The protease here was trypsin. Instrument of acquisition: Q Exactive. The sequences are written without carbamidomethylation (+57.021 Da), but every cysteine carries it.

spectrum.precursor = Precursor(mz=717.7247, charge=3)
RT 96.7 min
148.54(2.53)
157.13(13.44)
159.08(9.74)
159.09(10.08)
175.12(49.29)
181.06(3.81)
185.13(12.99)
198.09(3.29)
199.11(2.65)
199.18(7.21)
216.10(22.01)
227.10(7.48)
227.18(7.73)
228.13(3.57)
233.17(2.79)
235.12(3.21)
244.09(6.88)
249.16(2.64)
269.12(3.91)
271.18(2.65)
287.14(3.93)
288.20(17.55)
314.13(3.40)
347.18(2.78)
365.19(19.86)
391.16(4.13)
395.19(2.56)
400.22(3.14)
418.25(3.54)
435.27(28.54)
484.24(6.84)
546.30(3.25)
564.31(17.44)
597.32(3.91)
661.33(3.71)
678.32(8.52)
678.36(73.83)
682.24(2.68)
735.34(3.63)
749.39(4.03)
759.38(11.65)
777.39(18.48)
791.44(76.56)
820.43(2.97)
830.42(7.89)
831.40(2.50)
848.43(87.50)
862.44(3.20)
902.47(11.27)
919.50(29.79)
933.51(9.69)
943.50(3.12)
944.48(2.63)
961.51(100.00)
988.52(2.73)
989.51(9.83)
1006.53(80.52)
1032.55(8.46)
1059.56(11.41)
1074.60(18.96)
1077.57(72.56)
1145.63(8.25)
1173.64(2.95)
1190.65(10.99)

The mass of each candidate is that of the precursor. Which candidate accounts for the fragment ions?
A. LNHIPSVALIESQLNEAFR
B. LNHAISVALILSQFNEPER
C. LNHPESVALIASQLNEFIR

Option C, LNHPESVALIASQLNEFIR. The number of matched b and y ions is 4 for A, 3 for B and 18 for C.

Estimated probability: 0.99
Ion assignments: 157.13: internal AL-28, 159.08: internal AS, 175.12: y1, 185.13: internal AL, 198.09: internal SQ-18, 199.11: internal PE-28, 199.18: internal LI-28, 216.10: internal SQ, 227.10: internal PE, 227.18: internal LI, 228.13: b2, 235.12: internal HP, 244.09: internal NE, 269.12: internal ASQ-18, 271.18: y2-17, 287.14: internal ASQ, 288.20: y2, 314.13: internal PES, 347.18: b3-18, 365.19: b3, 391.16: internal NEF, 400.22: internal IASQ, 418.25: y3-17, 435.27: y3, 484.24: internal PESVA, 546.30: y4-18, 564.31: y4, 597.32: internal PESVAL, 661.33: y5-17, 678.32: b6, 678.36: y5, 749.39: a7, 759.38: b7-18, 777.39: b7, 791.44: y6, 820.43: a8, 830.42: b8-18, 831.40: b8-17, 848.43: b8, 902.47: y7-17, 919.50: y7, 933.51: a9, 943.50: b9-18, 944.48: b9-17, 961.51: b9, 988.52: y8-18, 989.51: y8-17, 1006.53: y8, 1059.56: y9-18, 1074.60: b10, 1077.57: y9, 1145.63: b11, 1190.65: y10